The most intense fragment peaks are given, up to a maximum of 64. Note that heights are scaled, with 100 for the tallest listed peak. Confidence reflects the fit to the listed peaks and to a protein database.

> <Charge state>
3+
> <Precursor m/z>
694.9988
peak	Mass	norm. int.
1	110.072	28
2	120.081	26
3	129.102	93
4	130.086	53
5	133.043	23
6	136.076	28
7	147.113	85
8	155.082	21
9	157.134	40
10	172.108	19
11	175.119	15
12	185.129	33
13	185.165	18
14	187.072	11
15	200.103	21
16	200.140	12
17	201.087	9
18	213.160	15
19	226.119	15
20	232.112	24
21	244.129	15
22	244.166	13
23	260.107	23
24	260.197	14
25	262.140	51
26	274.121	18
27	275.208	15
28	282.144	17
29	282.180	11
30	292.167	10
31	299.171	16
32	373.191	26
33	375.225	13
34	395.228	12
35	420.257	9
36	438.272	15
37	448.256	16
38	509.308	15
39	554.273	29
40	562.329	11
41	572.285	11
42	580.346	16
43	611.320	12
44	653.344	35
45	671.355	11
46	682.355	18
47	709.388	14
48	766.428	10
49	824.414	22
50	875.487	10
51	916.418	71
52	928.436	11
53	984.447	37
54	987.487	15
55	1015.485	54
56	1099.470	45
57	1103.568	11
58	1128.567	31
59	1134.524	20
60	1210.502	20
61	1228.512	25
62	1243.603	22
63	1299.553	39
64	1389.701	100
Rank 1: QAVLC[Carbamidomethyl]VLAEN[Deamidated]C[Carbamidomethyl]DEAAYKK, probability 99%
Modifications: carbamidomethylation on C5, deamidation on N10 and carbamidomethylation on C11
Formula: C88H143N23O31S2
Theoretical neutral mass: 2081.9762 Da
Mass error: -0.8 ppm
Backbone bonds with an ion: 15 of 17
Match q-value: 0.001
Precursor neutral mass: 2081.975 Da
Residues whose order the peaks leave open: Q1-A2, L4-C5
Assignments: 129.102 = y(1)-H2O; 130.086 = y(1)-NH3; 133.043 = imm(C(cam)); 136.076 = imm(Y); 147.113 = y(1); 172.108 = a(2); 200.103 = b(2); 275.208 = y(2); 282.144 = b(3)-NH3; 299.171 = b(3); 373.191 = int. VLC[Carbamidomethyl]; 395.228 = b(4)-NH3; 420.257 = y(3)-H2O; 438.272 = y(3); 509.308 = y(4); 554.273 = b(5)-H2O; 572.285 = b(5); 580.346 = y(5); 653.344 = b(6)-H2O; 671.355 = b(6); 709.388 = y(6); 766.428 = b(7)-H2O; 824.414 = y(7); 984.447 = y(8); 1099.470 = y(9); 1210.502 = y(10)-H2O; 1228.512 = y(10); 1299.553 = y(11)

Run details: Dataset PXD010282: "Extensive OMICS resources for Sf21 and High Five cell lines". The study's record names Spodoptera frugiperda and Trichoplusia ni. Conditions of this sample: strain: Sf21; material: cells; extract: tryptic peptides, high pH reversed-phase prefractionated; method: MaxQuant Andromeda peak list, HCD FTMS. Digested with trypsin. These are deconvoluted peaks, so an ion of higher charge, the precursor included, can appear at its 1+ m/z.